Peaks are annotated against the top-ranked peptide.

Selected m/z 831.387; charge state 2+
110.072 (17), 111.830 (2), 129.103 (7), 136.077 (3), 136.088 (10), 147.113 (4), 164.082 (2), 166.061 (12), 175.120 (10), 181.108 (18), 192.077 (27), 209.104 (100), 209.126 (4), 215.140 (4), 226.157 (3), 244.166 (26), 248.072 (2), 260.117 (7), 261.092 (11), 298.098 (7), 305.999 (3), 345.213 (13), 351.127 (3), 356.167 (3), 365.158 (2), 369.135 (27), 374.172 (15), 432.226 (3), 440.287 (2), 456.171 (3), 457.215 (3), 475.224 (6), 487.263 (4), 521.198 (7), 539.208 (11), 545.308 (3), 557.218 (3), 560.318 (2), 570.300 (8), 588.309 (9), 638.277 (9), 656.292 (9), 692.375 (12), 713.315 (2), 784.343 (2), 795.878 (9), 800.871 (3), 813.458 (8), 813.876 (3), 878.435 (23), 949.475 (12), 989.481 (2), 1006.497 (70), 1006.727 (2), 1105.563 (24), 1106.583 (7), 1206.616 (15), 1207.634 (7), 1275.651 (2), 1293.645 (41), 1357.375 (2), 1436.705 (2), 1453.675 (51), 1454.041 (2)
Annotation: [(175.120, "y1"), (432.226, "y3"), (545.308, "y4"), (692.375, "y5"), (878.435, "y7"), (949.475, "y8"), (1006.497, "y9"), (1105.563, "y10"), (1206.616, "y11"), (1293.645, "y12"), (1453.675, "y13"), (795.878, "y14++"), (209.104, "b2"), (369.135, "b3"), (456.171, "b4"), (557.218, "b5"), (656.292, "b6"), (713.315, "b7"), (784.343, "b8"), (989.481, "y9-NH3"), (1275.651, "y12-H2O"), (351.127, "b3-H2O"), (539.208, "b5-H2O"), (638.277, "b6-H2O"), (181.108, "a2"), (248.072, "int. C[+57.0215]S"), (298.098, "int. HC[+57.0215]"), (110.072, "immonium H")]
Leading candidate: AHC[+57.0215]STVGAGEFLQER (99%)
Explained intensity: 68%
Bonds covered: 12 of 14
Protein match: Phosphoglycerate kinase (pgk, Q181T8)
Protein positions: 157-171
Measured neutral mass: 1660.759 Da
Residues whose order the peaks leave open: G9-E10, Q13-E14

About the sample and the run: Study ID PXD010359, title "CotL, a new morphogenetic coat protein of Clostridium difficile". Sample: Clostridioides difficile 630. Proteolysis was carried out with trypsin. Instrument used: Q Exactive HF. Fragmentation used: HCD.